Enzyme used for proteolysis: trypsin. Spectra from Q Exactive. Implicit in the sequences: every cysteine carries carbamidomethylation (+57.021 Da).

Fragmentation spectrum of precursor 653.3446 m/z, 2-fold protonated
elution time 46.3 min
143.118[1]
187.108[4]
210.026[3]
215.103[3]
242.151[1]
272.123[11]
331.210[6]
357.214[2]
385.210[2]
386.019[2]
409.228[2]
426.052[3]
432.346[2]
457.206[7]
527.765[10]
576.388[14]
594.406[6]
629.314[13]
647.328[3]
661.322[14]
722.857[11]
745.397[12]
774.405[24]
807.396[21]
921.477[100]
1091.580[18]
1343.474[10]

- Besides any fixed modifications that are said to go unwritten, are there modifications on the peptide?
  None.

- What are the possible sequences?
  DVGIFITNDGVR [99%]

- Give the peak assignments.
  331.210 [y3]; 661.322 [y6]; 774.405 [y7]; 921.477 [y8]; 1091.580 [y10]; 215.103 [b2]; 272.123 [b3]; 385.210 [b4]; 187.108 [a2]; 357.214 [a4]